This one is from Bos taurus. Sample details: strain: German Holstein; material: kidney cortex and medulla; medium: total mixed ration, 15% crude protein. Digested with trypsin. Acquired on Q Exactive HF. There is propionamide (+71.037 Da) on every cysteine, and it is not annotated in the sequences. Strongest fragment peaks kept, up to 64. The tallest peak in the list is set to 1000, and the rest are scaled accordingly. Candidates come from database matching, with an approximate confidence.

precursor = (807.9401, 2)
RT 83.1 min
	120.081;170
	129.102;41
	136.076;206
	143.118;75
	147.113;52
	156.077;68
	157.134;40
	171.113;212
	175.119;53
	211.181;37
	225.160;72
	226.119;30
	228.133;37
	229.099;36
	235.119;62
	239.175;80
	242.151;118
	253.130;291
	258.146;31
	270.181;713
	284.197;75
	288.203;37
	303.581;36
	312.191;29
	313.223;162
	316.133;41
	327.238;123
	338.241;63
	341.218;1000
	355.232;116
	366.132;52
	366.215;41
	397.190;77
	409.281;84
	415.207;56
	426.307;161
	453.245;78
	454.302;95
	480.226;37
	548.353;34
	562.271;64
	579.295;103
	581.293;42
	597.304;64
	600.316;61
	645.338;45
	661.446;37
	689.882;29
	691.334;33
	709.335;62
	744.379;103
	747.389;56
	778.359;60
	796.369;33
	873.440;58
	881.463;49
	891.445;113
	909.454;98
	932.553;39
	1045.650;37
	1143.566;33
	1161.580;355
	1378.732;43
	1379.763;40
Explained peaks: y1 (156.08) | y2 (253.13) | y3 (366.22) | y4 (453.25) | y5 (600.32) | y6 (747.39) | y10 (1161.58) | y10++ (581.29) | b2 (171.11) | b3 (270.18) | b4 (341.22) | b5 (454.30) | y2-H2O (235.12) | y10-H2O (1143.57) | a2 (143.12) | a4 (313.22) | a5 (426.31) | internal PM (229.10) | internal LVA (284.20) | internal PMS (316.13) | internal PMSVF (562.27) | internal PMSVFF (709.34) | immonium F (120.08)
Putative peptide: GLVAIPMSVFFSLPH (confident)
Chemical formula: C78H119N17O18S; Mass error: +1.0 ppm; Bond coverage: 10 of 14; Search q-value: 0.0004; Peptide ends: one end was not made by the enzyme; Order not fixed by the main ion series: G1-L2, P6-V9